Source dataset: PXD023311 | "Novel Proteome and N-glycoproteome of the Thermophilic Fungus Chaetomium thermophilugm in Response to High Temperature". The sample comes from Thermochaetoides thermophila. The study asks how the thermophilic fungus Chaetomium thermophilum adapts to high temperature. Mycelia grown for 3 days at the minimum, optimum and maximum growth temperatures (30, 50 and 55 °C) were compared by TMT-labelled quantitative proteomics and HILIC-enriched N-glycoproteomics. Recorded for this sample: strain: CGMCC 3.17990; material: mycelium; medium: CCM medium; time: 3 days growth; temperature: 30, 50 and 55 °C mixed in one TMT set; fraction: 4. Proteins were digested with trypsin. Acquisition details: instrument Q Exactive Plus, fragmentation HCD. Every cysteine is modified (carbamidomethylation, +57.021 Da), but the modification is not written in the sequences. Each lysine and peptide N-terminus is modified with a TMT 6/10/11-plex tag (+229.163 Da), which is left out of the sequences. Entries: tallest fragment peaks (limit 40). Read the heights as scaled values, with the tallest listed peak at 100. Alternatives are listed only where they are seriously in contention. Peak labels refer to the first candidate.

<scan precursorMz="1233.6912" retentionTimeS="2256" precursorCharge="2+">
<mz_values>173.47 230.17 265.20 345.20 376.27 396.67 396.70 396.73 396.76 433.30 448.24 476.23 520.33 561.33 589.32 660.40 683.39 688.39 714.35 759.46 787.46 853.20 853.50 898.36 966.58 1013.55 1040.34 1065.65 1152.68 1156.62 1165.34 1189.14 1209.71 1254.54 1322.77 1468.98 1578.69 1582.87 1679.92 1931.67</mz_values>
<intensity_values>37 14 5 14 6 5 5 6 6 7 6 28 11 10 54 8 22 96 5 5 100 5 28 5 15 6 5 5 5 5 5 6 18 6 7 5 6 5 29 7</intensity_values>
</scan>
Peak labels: y1 +K (376.27), y2 +G (433.30), y3 +S (520.33), y4 +Y (683.39), y6 +GI (853.50), y7 +I (966.58), y8 +V (1065.65), y9 +S (1152.68), y10 +G (1209.71), y13 +EMI (1582.87), y14 +P (1679.92), b1 +D (345.20), b2 +M (476.23), b3 +I (589.32), b4 +V (688.39), b5 +V (787.46), b7 +PE (1013.55), a2 (448.24), a3 (561.33), a4 (660.40), a5 (759.46), intact tag (230.17)
Best hit: DMIVVPEMIGSVIGIYSGK (99%)
Monoisotopic mass: 2465.3679 Da; Precursor error: -0.0 ppm; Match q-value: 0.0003; Taxon: Chaetomium thermophilum; Neutral mass: 2465.368 Da